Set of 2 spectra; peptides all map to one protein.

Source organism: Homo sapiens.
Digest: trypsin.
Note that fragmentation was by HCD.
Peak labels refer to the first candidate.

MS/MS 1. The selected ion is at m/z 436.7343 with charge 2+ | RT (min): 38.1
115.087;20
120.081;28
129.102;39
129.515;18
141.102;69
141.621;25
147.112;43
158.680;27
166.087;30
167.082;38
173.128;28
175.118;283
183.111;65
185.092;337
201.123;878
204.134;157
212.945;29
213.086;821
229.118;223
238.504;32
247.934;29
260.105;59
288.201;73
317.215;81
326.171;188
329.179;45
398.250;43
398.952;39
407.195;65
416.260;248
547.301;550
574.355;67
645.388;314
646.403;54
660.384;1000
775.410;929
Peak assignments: 660.384 y5, 775.410 y6, 201.123 internal DL-CO, 213.086 b2, 547.301 y4, 185.092 a2, 175.118 y1, 416.260 y3, 229.118 internal DL, 326.171 b3, 288.201 y2, 260.105 internal MQ, 398.250 y3-H2O
Leading candidate: PDLMQLR
Confidence: 0.99

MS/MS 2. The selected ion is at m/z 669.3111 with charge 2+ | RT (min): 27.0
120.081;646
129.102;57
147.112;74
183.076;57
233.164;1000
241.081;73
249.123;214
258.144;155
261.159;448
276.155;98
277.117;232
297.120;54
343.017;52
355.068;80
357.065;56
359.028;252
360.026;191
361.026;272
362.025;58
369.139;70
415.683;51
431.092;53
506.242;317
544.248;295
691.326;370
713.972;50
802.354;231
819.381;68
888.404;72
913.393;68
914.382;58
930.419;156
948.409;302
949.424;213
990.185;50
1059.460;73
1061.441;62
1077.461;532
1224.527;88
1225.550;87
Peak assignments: 233.164 a2, 120.081 imm F, 1077.461 y9, 261.159 b2, 691.326 y6, 506.242 y4, 948.409 y8, 277.117 internal FE, 802.354 y7-NH3, 249.123 internal FE-CO, 930.419 y8-H2O, 258.144 y2-H2O, 276.155 y2, 1224.527 y10, 147.112 y1, 1059.460 y9-H2O, 819.381 y7, 129.102 y1-H2O
Leading candidate: IFEEQGQTQ[Deamidated]EK
Confidence: 0.95

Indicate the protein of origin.
Phosphatidylinositol 3-kinase regulatory subunit beta (PIK3R2, O00459).

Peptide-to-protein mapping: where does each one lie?
IFEEQGQTQEK (490-500), PDLMQLR (565-571).

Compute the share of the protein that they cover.
The covered part amounts to 18 of 728 residues (2%).